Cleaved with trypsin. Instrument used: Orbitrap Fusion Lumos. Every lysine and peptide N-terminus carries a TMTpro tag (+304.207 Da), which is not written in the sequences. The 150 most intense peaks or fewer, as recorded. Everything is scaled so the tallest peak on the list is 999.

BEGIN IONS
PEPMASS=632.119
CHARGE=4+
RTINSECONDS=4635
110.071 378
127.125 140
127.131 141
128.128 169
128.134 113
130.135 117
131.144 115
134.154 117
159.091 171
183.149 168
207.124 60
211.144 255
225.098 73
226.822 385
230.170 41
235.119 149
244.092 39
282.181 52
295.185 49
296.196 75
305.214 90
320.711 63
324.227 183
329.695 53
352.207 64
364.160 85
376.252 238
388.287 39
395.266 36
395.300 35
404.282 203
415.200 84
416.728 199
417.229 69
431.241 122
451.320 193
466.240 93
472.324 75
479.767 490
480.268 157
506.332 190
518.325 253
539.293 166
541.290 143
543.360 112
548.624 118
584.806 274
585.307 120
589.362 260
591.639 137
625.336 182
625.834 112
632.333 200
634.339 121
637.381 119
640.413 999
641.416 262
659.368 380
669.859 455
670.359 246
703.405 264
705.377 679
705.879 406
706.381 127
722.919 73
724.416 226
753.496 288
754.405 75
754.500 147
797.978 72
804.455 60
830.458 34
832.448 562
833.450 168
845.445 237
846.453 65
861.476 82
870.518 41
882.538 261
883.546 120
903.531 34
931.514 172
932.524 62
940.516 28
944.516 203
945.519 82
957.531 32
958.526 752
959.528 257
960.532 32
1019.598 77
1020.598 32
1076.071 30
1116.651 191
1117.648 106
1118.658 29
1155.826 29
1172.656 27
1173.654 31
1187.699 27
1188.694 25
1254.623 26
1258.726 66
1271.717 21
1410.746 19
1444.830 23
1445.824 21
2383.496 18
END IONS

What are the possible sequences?
VNANEVPLIVTIPHSGEK (confident)

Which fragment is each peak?
110.071 imm(H); 127.125 reporter ion; 127.131 reporter ion; 128.128 reporter ion; 128.134 reporter ion; 130.135 reporter ion; 131.144 reporter ion; 134.154 reporter ion; 305.214 whole tag; 324.227 int. PLI; 404.282 b1; 431.241 y5^2; 451.320 y1; 479.767 y6^2; 480.268 y6^2+i; 518.325 b2; 589.362 b3; 637.381 y3; 703.405 b4; 724.416 y4; 797.978 y12^2; 804.455 a5; 832.448 b5; 833.450 b5+i; 861.476 y5; 931.514 b6; 932.524 b6+i; 940.516 y6-18; 958.526 y6; 959.528 y6+i; 960.532 y6+2i; 1172.656 y8; 1173.654 y8+i; 1271.717 y9

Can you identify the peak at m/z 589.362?
At m/z 589.362 the ion is b3, which denotes the first 3 residues (VNA), charge 1+.

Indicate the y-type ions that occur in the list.
y1, y3, y4, y5, y6, y8, y9 and y12.

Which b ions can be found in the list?
b1, b2, b3, b4, b5 and b6.

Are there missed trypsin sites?
None were missed.